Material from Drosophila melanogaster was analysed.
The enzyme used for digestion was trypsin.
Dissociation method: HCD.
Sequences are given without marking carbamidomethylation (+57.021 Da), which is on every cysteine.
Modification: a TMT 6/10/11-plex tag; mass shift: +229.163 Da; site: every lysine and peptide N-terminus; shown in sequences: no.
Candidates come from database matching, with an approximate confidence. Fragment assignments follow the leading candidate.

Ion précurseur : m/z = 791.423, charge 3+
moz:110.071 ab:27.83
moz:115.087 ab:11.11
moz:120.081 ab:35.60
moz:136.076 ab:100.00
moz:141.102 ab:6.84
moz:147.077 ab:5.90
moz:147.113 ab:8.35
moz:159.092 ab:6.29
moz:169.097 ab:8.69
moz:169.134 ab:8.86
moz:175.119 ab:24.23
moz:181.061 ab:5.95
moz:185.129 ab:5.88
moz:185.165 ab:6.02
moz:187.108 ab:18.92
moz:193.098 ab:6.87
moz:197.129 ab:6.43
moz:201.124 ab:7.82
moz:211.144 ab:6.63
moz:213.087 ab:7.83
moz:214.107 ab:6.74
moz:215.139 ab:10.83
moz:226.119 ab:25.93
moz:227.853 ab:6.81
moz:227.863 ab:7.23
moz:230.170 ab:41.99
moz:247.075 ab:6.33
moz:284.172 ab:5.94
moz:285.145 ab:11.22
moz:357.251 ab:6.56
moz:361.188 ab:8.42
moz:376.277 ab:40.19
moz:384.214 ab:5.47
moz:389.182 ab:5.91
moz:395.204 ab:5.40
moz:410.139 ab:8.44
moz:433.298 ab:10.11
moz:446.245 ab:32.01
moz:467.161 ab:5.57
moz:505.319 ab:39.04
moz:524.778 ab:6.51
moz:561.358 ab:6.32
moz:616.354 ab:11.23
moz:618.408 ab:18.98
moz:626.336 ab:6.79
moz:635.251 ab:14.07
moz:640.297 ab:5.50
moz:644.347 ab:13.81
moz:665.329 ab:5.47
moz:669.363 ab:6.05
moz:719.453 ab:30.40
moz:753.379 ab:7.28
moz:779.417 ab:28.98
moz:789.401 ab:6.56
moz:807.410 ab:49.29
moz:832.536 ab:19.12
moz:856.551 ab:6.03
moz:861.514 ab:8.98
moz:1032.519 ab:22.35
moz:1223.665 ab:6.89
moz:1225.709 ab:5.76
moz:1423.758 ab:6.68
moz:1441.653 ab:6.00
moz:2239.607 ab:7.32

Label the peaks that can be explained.
y1 +K 376.28, y2 +E 505.32, y3 +L 618.41, y4 +T 719.45, y5 +I 832.54, b2 +TD 446.25, b4 +PT 644.35, b5 +Y 807.41, b8 +PAG 1032.52, b11 +YMD 1441.65, b4-H2O 626.34, b5-H2O 789.40, a4 616.35, a5 779.42, internal PA-CO 141.10, internal PA 169.10, internal IT-H2O 197.13, internal DP 213.09, internal IT 215.14, internal PAG 226.12, internal MD 247.08, internal YPAG 389.18, internal YMD 410.14, internal GYMD 467.16, internal PAGYMD 635.25, immonium Y 136.08, cleaved tag 230.17

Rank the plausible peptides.
TDPTYPAGYMDVITLEK, probability 99%

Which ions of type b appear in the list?
b2, b4, b5, b8 and b11.

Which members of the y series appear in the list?
y1, y2, y3, y4 and y5.